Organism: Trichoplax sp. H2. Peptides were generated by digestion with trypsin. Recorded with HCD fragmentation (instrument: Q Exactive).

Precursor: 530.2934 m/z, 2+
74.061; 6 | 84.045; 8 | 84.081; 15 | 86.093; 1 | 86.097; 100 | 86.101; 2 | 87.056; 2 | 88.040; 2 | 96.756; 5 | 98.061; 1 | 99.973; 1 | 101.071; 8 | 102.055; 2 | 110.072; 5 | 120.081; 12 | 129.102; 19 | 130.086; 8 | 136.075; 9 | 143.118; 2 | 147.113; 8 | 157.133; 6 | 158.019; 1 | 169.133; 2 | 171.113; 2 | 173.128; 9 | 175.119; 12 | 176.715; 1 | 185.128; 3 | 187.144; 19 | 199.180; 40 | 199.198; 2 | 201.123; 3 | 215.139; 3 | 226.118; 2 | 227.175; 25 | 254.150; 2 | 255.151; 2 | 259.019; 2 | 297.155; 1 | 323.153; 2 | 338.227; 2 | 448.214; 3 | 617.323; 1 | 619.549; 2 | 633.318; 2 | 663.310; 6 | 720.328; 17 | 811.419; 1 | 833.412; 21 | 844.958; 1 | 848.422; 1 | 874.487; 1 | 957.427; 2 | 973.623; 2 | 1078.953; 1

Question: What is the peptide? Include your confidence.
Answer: LLLGSQTGDR
Match confidence: very high
Lower-ranked matches: none close

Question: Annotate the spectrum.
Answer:
imm T	74.061
imm Q-NH3	84.045
imm L/I	86.097
imm D	88.040
imm Q	101.071
internal-LG-CO	143.118
internal-LG	171.113
y1	175.119
a2	199.180
b2	227.175
y6-H2O²⁺	323.153
y4	448.214
y6	663.310
y7	720.328
y8	833.412

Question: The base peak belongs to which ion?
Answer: Peak m/z 86.097 -> imm L/I: the immonium ion of leucine or isoleucine.

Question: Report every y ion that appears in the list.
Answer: y1, y4, y6, y7 and y8.